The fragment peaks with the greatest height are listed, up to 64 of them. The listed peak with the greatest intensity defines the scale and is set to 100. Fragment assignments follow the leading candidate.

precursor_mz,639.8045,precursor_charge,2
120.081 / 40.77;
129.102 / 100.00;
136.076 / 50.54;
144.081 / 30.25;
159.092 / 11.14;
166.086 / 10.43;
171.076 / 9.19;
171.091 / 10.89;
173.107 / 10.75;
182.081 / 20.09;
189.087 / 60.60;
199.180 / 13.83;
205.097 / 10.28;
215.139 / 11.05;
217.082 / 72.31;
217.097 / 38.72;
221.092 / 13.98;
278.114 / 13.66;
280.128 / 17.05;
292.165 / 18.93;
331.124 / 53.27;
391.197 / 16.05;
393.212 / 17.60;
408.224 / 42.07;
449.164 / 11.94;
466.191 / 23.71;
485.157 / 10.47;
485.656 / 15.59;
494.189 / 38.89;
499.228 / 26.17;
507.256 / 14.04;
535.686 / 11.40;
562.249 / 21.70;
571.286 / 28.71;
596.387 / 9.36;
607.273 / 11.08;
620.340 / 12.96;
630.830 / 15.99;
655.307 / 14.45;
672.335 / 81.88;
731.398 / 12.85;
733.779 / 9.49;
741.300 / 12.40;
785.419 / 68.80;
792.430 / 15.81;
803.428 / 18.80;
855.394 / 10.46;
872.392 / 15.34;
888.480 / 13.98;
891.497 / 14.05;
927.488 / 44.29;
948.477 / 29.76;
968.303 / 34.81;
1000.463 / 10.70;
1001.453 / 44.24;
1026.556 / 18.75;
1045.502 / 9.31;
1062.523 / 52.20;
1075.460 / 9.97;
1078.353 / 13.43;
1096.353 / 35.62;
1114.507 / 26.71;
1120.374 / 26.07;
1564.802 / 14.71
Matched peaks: y1 +F (166.086) | y2 +N (280.128) | y3 +K (408.224) | y4 +Y (571.286) | y5 +T (672.335) | y6 +I (785.419) | y6++ (393.212) | y7 +Y (948.477) | y8 +N (1062.523) | b2 +SE (217.082) | b3 +N (331.124) | b4 +Y (494.189) | b5 +I (607.273) | y3-NH3 (391.197) | y5-NH3 (655.307) | y8-NH3 (1045.502) | a2 (189.087) | a4 (466.191) | int IT (215.139) | int NY (278.114) | int YK (292.165) | int TYKN (507.256) | imm(F) (120.081) | imm(Y) (136.076)
Candidate sequences:
- SENYITYKNF (99%)
Modifications: none
Chemical formula: C59H83N13O19
Theoretical neutral mass: 1277.5928 Da
Cleavages seen: 8 of 9
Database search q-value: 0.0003
Protein match: Splicing factor 3B subunit 3 (SF3B3, Q15393)
Position in protein: 252-261
Residues whose order the peaks leave open: S1-E2

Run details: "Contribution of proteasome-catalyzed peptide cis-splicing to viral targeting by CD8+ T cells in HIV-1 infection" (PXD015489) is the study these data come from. The sample was prepared from Homo sapiens. Proteolytic digestion was not part of the sample preparation. Spectra were acquired on Orbitrap Fusion Lumos.